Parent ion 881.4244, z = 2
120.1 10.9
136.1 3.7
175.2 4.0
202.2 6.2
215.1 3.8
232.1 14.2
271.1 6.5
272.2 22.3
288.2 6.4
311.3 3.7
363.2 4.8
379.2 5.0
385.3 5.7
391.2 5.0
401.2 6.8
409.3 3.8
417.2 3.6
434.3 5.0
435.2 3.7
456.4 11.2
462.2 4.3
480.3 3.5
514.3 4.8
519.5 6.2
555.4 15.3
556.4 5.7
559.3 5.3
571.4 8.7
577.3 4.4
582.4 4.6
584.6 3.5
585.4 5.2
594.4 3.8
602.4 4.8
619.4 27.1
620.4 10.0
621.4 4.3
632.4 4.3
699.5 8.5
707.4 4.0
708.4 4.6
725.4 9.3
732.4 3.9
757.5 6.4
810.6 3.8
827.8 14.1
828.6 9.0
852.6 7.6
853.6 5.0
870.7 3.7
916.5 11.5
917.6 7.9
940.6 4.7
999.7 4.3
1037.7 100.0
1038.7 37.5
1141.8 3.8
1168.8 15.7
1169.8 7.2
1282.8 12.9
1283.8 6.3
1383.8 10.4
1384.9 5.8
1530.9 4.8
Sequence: AC[+57.0215]FTNMPLQQDALPR 99%
Mods: carbamidomethylation on C2
Theoretical neutral mass: 1760.8338 Da
Error: +0.2 ppm
Explained intensity: 59%
Bonds covered: 12 of 14
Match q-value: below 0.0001
Source protein: Uncharacterized protein (TGME49_272520, S8F506)
Taxon: Toxoplasma gondii
Order taken from the database: A1-C2, L8-Q9
Peaks accounted for:
imm. F: 120.1
y1: 175.2
b2: 232.1
y2: 272.2
b3: 379.2
y3: 385.3
y4: 456.4
b4-H2O: 462.2
b4: 480.3
y9^2: 519.5
y5: 571.4
b5-NH3: 577.3
b5: 594.4
y6: 699.5
b6-H2O: 707.4
b6-NH3: 708.4
b6: 725.4
y7-NH3: 810.6
y8: 940.6
y9: 1037.7
y9 isotope: 1038.7
y10: 1168.8
y10 isotope: 1169.8
y11: 1282.8
y11 isotope: 1283.8
y12: 1383.8
y12 isotope: 1384.9
y13: 1530.9

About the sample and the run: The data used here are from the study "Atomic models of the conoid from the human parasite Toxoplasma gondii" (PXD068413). The sample analysed here came from Toxoplasma gondii. The protease used was trypsin. The spectra were recorded on Orbitrap Eclipse. Low-resolution MS/MS; allow 0.5 m/z on fragment masses.